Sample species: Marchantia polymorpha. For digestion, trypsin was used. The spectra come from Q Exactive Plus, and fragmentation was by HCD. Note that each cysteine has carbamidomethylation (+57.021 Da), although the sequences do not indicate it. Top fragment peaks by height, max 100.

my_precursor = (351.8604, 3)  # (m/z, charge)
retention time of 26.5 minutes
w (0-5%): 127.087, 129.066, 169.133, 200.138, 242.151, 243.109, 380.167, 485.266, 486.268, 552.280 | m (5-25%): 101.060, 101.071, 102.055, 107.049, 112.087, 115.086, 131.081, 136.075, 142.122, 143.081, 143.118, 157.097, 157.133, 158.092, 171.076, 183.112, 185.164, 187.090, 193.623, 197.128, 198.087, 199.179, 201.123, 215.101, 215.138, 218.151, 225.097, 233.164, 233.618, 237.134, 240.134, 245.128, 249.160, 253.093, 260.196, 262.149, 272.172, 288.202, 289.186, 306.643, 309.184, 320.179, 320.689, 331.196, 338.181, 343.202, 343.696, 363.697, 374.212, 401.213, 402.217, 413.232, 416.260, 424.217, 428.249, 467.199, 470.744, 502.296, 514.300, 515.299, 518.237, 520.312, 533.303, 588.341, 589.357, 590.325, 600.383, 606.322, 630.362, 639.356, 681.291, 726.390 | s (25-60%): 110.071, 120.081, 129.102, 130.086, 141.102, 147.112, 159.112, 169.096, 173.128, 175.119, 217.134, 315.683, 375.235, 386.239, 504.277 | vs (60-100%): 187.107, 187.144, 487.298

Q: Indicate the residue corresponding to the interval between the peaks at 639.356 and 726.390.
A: The peaks are 87.034 apart, matching serine (S) with residue mass 87.032.

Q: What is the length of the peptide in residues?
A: The peptide has 9 residues.

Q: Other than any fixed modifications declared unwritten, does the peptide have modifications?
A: None to report.

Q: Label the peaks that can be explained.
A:
| m/z | ion |
|---|---|
| 147.11 | y1 +K |
| 260.20 | y2 +I |
| 502.30 | y4 +NQ |
| 639.36 | y5 +H |
| 320.18 | y5 2+ |
| 726.39 | y6 +S |
| 363.70 | y6 2+ |
| 413.23 | y7 2+ +V |
| 470.74 | y8 2+ +D |
| 552.28 | b5 |
| 129.10 | y1-H2O |
| 130.09 | y1-NH3 |
| 485.27 | y4-NH3 |
| 201.12 | a2 |
| 101.07 | imm. Q |
| 110.07 | imm. H |

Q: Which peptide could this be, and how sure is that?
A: {"LDVSHNQIK": "secure, 99%"}

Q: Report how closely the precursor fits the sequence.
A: Against the calculated m/z of 351.8611, the error is -2.0 ppm.